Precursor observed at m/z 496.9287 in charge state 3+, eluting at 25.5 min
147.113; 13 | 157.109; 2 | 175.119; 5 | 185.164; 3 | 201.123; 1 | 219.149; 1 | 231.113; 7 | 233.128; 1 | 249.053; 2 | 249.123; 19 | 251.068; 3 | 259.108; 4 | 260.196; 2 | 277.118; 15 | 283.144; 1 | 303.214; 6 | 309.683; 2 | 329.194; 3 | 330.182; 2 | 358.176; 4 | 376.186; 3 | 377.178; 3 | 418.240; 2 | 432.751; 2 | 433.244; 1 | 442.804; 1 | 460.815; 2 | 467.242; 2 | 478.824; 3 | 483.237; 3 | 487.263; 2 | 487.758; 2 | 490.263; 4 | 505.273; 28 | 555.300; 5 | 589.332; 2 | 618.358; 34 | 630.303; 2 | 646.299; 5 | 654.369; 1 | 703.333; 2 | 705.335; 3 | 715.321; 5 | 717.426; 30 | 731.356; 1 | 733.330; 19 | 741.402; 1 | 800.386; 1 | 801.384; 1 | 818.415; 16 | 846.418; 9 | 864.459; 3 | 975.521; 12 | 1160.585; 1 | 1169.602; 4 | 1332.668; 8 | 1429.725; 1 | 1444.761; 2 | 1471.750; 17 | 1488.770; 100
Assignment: RYFYTSVSRPGR - 0.90
Modifications: none
Elemental formula: C67H101N21O18
Mass error: +0.6 ppm
Backbone bonds with an ion: 7 of 11
Protein: HLA class I histocompatibility antigen, B alpha chain (HLA-B, P01889)
Species: Homo sapiens
Cleavage: one end was not made by the enzyme
Explained peaks: y1-18 157.109 | y1 175.119 | y3 329.194 | b3 467.242 | y5-17 555.300 | b4 630.303 | y6-17 654.369 | b5 731.356 | y7-17 741.402 | b9 1160.585 | y10 1169.602 | y11 1332.668 | precursor 1488.770

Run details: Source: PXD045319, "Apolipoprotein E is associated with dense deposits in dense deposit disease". This sample is of Homo sapiens origin. The study compares the glomerular proteome of two forms of C3 glomerulopathy, dense deposit disease and C3 glomerulonephritis, to explain why deposits appear dense only in dense deposit disease. Glomeruli were laser-microdissected from kidney biopsies of patient cases and controls and analysed by label-free LC-MS/MS. Experimental condition: material: laser-microdissected glomeruli (FFPE kidney biopsy); clinical group: C3 glomerulonephritis. Peptides were generated by digestion with trypsin.